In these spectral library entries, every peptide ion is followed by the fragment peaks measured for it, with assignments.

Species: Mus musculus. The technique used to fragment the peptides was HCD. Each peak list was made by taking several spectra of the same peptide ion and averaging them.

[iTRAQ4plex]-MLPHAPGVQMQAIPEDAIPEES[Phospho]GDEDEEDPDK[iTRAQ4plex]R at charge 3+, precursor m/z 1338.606
110.072 6 imm H
138.055 14
145.109 9 intact tag
168.066 7
175.119 10 y1
199.108 6 int PE-CO
204.087 9
207.124 5 int PH-CO
224.161 8 y2^2
227.103 14 int PE
235.119 17 int PH
248.156 5 a1
260.106 5 int QM
276.151 11 b1
306.157 6 int PHA
330.202 7 y4^2
342.130 33 int PED
382.209 11 int PGVQ
385.172 6
389.234 22 b2
413.167 39 int PEDA
447.317 96 y2
498.257 14
513.250 5 int PGVQM
526.250 11 int PEDAI
538.297 19 b9^2
595.351 11 a4
597.217 5
603.816 13 b10^2
612.331 9
623.347 35 b4
641.296 7
653.848 8
659.398 100 y4
666.391 12 a5
667.846 39 b11^2
694.384 50 b5
703.365 62 b12^2
712.347 14
745.912 5
759.915 12
760.407 11
774.419 6 y5
825.431 9
841.284 5
927.897 5
936.899 45 y15-H3PO4^2
947.527 8 b8
985.891 7 y15^2
1017.494 5
1032.508 11 y7
1075.595 6 b9
1130.576 7
1199.525 9 y20-H3PO4^2
1214.397 13
1276.586 6 y9
1334.659 5
1405.737 9
1406.722 8
1518.809 29 b13
1872.791 21 y15-H3PO4
2044.073 5
2044.990 4
2398.984 6
Chance of being right: 99%

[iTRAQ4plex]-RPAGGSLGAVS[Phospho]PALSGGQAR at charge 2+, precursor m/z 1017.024
102.056 1
110.072 3
112.088 1 imm R-NH3
121.029 1
126.055 6
138.055 22
144.066 2
145.109 3 intact tag
163.120 4
168.066 8
175.119 7 y1
186.076 4
197.046 1
198.107 7
200.112 2
204.087 9
272.172 1
284.185 2
290.088 3
291.217 2
301.211 2 b1
366.139 2
452.203 1
488.260 2 y5
574.836 1
575.287 3 y6
652.353 2
653.347 1 b6-NH3
688.376 2 y7
783.463 1 b7
802.471 1
838.452 1 y9-H2O
839.452 2
840.481 1 b8
856.466 20 y9
883.532 2 a9
889.414 1
911.521 2 b9
925.477 2
938.021 1
945.507 1
947.025 1
947.527 1
949.478 2
950.509 2
953.030 2
959.030 7
959.530 15
967.055 2
967.538 5
968.038 100 precursor-H3PO4^2
976.546 2
977.042 25
982.596 1 a10
988.478 1
1008.024 2 precursor-H2O^2
1010.593 2 b10
1024.563 2 y11-H3PO4
1062.588 1
1079.610 14 b11-H3PO4
1105.542 1
1152.607 2 y13-H3PO4
1634.866 4 y19-H3PO4
1636.841 2
Chance of being right: 99%